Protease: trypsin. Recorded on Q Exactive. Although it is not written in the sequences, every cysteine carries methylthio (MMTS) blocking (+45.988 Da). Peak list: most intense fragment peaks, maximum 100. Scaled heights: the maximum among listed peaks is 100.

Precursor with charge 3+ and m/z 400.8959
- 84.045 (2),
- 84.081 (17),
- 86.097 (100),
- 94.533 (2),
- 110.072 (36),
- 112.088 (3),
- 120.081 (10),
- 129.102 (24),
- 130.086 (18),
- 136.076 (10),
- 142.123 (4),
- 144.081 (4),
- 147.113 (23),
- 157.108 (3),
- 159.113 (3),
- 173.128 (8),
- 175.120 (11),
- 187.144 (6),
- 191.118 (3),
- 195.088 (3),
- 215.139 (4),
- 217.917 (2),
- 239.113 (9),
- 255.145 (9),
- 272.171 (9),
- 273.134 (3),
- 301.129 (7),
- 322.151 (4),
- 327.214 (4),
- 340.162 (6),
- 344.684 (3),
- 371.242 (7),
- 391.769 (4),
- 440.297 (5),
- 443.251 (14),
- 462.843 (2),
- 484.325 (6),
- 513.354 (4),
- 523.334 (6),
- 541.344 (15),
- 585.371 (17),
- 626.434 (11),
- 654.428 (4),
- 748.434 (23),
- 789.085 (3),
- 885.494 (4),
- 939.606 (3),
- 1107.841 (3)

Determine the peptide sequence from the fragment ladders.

The precursor ion at m/z 400.8959 carries charge 3+, so its neutral mass is 1199.666 Da.

y ladder (C-terminus first), start = water + proton (19.018):
y1 175.120: +156.102 = R
y2 272.171: +97.051 = P
y3 371.242: +99.071 = V
y4 484.325: +113.083 = L/I
y5 585.371: +101.046 = T
y6 748.434: +163.063 = Y
y7 885.494: +137.060 = H
Delta (MH+ - last y): 315.18 = residues left unassigned

Together the steps give <315.18>HYTLVPR, with each open stretch written as its mass. Any L could be I.

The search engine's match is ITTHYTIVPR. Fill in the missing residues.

315.18 Da is ITT, whose residues add up to 315.179.
Total: 1199.666 Da calculated, 1199.666 Da from the precursor.

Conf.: 0.99
Matched peaks: 175.120 -> y1; 272.171 -> y2; 371.242 -> y3; 484.325 -> y4; 585.371 -> y5; 748.434 -> y6; 885.494 -> y7; 443.251 -> y7++; 215.139 -> b2; 157.108 -> y1-H2O; 255.145 -> y2-NH3; 187.144 -> a2; 239.113 -> internal TH; 273.134 -> internal HY-CO; 301.129 -> internal HY; 322.151 -> internal TTH-H2O; 340.162 -> internal TTH; 86.097 -> imm. L/I; 110.072 -> imm. H; 112.088 -> imm. R-NH3; 136.076 -> imm. Y